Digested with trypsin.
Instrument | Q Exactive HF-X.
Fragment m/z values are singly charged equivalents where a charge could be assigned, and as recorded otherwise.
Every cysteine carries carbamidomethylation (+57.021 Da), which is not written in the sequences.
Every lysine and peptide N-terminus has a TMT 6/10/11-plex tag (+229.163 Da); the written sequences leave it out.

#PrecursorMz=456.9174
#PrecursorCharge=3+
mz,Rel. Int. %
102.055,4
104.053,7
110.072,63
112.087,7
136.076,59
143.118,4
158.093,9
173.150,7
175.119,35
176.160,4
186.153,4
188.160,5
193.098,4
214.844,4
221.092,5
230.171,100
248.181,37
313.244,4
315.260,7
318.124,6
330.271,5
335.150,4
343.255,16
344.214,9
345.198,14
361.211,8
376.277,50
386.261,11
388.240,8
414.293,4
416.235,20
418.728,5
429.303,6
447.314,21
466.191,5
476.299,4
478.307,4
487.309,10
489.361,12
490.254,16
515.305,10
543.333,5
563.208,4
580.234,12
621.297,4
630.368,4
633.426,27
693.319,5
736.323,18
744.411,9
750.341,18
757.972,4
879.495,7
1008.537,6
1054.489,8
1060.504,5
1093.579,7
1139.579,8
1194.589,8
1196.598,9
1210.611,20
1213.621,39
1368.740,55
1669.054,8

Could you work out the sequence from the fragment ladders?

The precursor's neutral mass is 1367.730 Da, given m/z 456.9174 and charge 3+.

Beginning at water plus a proton (19.018), read the y ions from the C-terminus:
y1 175.119: +156.101 = R
y3 633.426: +458.307 = perhaps K(+229.16) + T (order unknown)
y5 879.495: +246.069 = perhaps D + M (order unknown)
y6 1008.537: +129.042 = E
Beyond the last y ion, up to the whole peptide (MH+): 360.20 = M with the terminal +229.16

The b ladder begins at 1.007 (a proton) and is read from the N-terminus:
b1 361.211: +360.204 = M with the terminal +229.16
b2 490.254: +129.043 = E
b3 621.297: +131.043 = M
b4 736.323: +115.026 = D
b5 1093.579: +357.256 = K(+229.16)
Last b -> MH+ - H2O (whole peptide): 257.15 = perhaps R + T (order unknown)

b 1093.579 plus y 175.119 differs from the neutral mass plus two protons by 101.05 = T

Matched to MEMDKTR, 1367.731 Da calc.

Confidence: 0.99
Fragment annotation:
  102.055 imm. E
  104.053 imm. M
  112.087 imm. R-NH3
  158.093 y1-NH3+
  175.119 y1+
  230.171 intact tag
  361.211 b1+
  490.254 b2+
  621.297 b3+
  633.426 y3+
  736.323 b4+
  879.495 y5+
  1008.537 y6+
  1093.579 b5+
  1368.740 parent+